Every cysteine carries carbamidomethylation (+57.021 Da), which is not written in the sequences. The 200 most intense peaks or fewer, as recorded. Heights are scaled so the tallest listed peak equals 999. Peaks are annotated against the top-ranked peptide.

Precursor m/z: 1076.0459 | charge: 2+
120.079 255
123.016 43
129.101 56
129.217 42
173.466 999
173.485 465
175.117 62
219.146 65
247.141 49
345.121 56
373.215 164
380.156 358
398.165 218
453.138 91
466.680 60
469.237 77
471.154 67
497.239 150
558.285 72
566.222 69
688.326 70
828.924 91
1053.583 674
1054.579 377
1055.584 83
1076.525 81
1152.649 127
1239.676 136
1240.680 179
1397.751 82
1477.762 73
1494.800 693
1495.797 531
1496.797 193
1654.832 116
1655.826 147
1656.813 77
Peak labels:
- immonium F, 120.079
- y1, 175.117
- int. FV-CO, 219.146
- int. FV, 247.141
- int. CPS, 345.121
- y3, 373.215
- b3-H2O, 380.156
- b3, 398.165
- a4, 469.237
- b4, 497.239
- y9, 1053.583
- y9 iso1, 1054.579
- y9 iso2, 1055.584
- y10, 1152.649
- y11, 1239.676
- y11 iso1, 1240.680
- y13, 1397.751
- y14-NH3, 1477.762
- y14, 1494.800
- y14 iso1, 1495.797
- y14 iso2, 1496.797
- y15, 1654.832
- y15 iso1, 1655.826
Best hit: YSFVCPSASVPLEILDTPR
Match confidence: near certain
Modified residues: only the fixed ones | Molecular formula: C97H151N23O30S | Theoretical neutral mass: 2150.0718 Da | Precursor error: +2.5 ppm | Matched intensity: 68% | Bonds covered: 9 of 18 | Neutral mass: 2150.077 Da

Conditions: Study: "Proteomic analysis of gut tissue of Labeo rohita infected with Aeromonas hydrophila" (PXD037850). The sample analysed here came from Labeo rohita. The sample: material: intestine tissue; treatment: vehicle (PBS injection); time: 48 hours post infection. Digestion of the proteins employed trypsin. Instrument used: Orbitrap Fusion. Fragmentation used: HCD.